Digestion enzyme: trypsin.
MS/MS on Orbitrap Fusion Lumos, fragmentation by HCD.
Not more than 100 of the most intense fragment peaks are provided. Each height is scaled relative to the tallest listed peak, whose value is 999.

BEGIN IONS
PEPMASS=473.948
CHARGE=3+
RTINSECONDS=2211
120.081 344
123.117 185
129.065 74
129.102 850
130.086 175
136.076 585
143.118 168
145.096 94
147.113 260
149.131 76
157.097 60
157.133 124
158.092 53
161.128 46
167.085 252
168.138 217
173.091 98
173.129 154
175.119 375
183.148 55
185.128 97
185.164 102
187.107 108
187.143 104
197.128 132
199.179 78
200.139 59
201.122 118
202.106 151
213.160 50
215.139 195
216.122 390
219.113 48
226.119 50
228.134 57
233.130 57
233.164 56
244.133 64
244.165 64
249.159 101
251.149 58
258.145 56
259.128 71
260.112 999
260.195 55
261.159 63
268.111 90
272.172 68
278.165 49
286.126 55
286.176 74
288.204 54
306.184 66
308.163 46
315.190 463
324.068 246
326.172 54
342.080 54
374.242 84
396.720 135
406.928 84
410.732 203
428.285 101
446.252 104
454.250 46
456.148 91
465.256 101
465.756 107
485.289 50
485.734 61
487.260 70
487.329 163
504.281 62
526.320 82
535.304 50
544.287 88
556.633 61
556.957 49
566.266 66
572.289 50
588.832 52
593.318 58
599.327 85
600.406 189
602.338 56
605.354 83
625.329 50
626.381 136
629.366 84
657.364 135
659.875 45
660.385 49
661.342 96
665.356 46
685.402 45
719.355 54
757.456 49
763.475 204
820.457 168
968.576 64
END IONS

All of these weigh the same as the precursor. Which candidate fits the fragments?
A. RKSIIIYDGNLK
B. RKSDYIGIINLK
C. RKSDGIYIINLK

RKSDGIYIINLK, candidate C.

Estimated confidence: confident, 99%
Identified fragments: y1 +K = 147.11; y2 +L = 260.20; y3 +N = 374.24; y4 +I = 487.33; y4(2+) = 244.17; y5 +I = 600.41; y6 +Y = 763.48; b4 = 487.26; b4(2+) = 244.13; b5 +G = 544.29; b6 +I = 657.36; y1-H2O = 129.10; y1-NH3 = 130.09; imm Y = 136.08